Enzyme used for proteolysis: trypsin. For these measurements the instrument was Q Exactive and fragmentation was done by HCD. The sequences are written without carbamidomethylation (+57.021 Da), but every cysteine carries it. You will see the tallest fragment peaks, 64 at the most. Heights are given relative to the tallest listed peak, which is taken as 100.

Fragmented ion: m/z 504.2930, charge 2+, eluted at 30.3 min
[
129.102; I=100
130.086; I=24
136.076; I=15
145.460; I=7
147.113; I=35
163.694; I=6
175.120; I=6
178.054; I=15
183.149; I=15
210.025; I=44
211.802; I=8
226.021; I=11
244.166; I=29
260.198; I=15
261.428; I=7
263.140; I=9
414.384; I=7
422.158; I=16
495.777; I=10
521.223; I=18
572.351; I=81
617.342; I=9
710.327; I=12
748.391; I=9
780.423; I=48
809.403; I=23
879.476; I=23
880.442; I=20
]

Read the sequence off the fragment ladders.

Since the precursor at m/z 504.2930 has charge 2+, its neutral mass is 1006.571 Da.

y series, read from the C-terminus, beginning at water plus a proton (19.018):
y1 147.113: +128.095 = K
y2 260.198: +113.085 = L/I
y ion 617.342: +357.144 = a gap, left open
y ion 780.423: +163.081 = Y
y ion 879.476: +99.053 = V
MH+ minus the last y ion: 128.10 = K

These singly charged ions give only part of the sequence: KVY{357.144}LK. Mass does not tell L from I, so L stands for either.

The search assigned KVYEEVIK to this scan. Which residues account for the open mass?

EEV accounts for the 357.144 gap (calc. 357.154).
The peptide's calculated mass is 1006.570 Da.

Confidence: 0.99
Identified fragments:
m/z 129.102: y1-H2O
m/z 780.423: y6
m/z 147.113: y1
m/z 130.086: y1-NH3
m/z 879.476: y7
m/z 521.223: int. VYEE
m/z 422.158: int. YEE
m/z 260.198: y2
m/z 136.076: imm(Y)
m/z 495.777: precursor-NH3^2
m/z 617.342: y5
m/z 748.391: b6